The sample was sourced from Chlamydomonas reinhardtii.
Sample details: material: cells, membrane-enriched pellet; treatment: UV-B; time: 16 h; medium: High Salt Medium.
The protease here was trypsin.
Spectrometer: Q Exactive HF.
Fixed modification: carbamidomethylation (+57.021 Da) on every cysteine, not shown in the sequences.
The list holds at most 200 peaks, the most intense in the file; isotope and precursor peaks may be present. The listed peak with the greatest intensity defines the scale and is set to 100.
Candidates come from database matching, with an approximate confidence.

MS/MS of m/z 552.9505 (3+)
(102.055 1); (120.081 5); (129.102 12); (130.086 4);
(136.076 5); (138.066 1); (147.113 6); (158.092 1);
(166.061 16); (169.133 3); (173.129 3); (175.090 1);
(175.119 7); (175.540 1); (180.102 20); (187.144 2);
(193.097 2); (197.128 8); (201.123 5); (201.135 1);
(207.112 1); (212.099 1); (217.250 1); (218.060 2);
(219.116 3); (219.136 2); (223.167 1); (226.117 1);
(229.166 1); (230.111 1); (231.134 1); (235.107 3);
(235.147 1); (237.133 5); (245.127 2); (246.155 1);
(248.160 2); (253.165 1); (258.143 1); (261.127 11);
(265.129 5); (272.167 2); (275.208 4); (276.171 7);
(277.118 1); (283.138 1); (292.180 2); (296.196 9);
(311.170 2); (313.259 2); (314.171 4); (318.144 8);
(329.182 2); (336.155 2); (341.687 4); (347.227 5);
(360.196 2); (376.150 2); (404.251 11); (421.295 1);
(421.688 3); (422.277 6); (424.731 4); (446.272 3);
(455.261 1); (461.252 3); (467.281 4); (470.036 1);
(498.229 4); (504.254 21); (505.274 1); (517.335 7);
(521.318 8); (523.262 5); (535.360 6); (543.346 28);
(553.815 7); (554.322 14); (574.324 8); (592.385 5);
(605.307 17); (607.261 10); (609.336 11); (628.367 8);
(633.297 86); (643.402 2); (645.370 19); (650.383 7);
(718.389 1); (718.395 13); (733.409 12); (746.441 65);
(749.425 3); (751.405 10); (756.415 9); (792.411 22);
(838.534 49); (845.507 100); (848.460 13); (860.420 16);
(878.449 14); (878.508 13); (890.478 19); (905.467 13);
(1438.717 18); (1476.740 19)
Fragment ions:
y_1: 147.113
y_2: 275.208
y_3: 422.277
y_4: 535.360
y_5: 650.383
b_4: 504.254
b_5: 633.297
b_7: 860.420
y_1-H2O: 129.102
y_1-NH3: 130.086
a_5: 605.307
immonium E: 102.055
immonium F: 120.081
Likeliest peptide: ARFEELNM(ox)DLFKK, 0.99
PTMs: oxidation on M8
Elemental formula: C74H117N19O22S
Precursor mass error: -2.7 ppm
Intensity explained: 20%
Bond coverage: 8 of 12
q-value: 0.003
Order not fixed by the main ion series: A1-E4, L6-N7